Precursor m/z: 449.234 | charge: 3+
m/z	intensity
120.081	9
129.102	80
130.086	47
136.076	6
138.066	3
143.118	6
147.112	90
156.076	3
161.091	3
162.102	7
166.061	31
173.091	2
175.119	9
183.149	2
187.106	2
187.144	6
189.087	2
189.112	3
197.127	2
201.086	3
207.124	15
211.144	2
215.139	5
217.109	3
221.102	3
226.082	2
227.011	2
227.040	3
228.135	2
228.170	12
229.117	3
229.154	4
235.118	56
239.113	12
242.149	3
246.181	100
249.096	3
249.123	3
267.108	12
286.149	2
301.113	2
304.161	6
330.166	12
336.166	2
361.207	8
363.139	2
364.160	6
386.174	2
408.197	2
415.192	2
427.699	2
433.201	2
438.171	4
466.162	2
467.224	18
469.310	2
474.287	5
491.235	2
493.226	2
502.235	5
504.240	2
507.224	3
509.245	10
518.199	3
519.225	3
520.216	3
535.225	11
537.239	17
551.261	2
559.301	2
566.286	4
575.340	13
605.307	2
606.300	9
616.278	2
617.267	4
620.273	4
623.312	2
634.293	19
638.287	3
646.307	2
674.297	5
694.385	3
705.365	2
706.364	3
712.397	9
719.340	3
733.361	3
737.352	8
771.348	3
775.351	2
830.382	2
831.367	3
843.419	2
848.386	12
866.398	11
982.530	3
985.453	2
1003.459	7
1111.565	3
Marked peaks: 129.10 y1-H2O; 130.09 y1-NH3; 147.11 y1; 187.14 int(TI-CO); 197.13 int(TI-H2O); 207.12 a2; 215.14 int(TI); 217.11 b2-H2O; 221.10 int(HT-H2O); 228.17 y2-H2O; 229.12 int(ID); 229.15 y2-NH3; 235.12 b2; 239.11 int(HT); 246.18 y2; 249.10 int(HE-H2O); 267.11 int(HE); 301.11 int(ENG); 330.17 int(TID); 336.17 a3; 361.21 y3; 364.16 b3; 408.20 int(NGVH); 427.70 b8-H2O²⁺; 438.17 int(HENG); 467.22 int(HTID); 474.29 y4; 518.20 b5-NH3; 535.23 b5; 575.34 y5; 606.30 a6; 616.28 b6-H2O; 617.27 b6-NH3; 634.29 b6; 694.39 y6-H2O; 712.40 y6; 771.35 b7; 982.53 y9; 1111.57 y10
Hits:
1. PHENGVHTIDVK | very strong, 99%
Modifications: none
Chemical formula: C58H92N18O19
Monoisotopic mass: 1344.6786 Da
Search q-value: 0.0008
Protein match: Filamin-B (FLNB, O75369)
Protein positions: 2349-2360
Measured neutral mass: 1344.680 Da

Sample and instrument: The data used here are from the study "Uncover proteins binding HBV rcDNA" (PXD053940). Taxon: Homo sapiens. Experimental condition: strain: HepG2-NTCP-K7; material: cell extract; time: 5 min; extract: streptavidin bead pull-down, urea elution. The protease here was trypsin. The measurements used Orbitrap Exploris 480 as the mass spectrometer and HCD for fragmentation.